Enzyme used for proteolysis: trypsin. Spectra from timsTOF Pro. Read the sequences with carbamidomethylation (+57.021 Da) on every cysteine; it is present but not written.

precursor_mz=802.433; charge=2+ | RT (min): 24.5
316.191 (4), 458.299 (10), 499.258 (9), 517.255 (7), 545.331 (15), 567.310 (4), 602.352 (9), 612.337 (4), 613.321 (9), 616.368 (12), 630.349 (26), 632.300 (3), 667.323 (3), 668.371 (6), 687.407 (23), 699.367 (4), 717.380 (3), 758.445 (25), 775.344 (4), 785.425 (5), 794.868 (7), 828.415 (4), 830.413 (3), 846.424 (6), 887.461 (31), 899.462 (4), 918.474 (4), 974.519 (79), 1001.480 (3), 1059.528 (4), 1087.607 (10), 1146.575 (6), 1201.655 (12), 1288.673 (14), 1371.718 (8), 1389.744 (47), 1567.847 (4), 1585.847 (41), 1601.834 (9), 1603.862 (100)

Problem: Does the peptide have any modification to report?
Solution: No.

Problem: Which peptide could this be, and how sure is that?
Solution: TLTSNISEAAASPTLK
Reliability: near certain, 99%

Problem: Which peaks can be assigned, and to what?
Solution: 316.191 b3; 458.299 y4; 499.258 b5-H2O; 545.331 y5; 602.352 a6; 612.337 b6-H2O; 613.321 b6-NH3; 616.368 y6; 630.349 b6; 687.407 y7; 699.367 b7-H2O; 717.380 b7; 758.445 y8; 828.415 b8-H2O; 846.424 b8; 899.462 b9-H2O; 974.519 y10; 1059.528 b11; 1087.607 y11; 1146.575 b12; 1201.655 y12; 1288.673 y13; 1371.718 y14-H2O; 1389.744 y14; 1603.862 p

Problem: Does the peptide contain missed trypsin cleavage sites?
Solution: No missed cleavages.

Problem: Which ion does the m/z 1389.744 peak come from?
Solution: m/z 1389.744 is due to y14, that is, the last 14 residues (TSNISEAAASPTLK), charge 1+.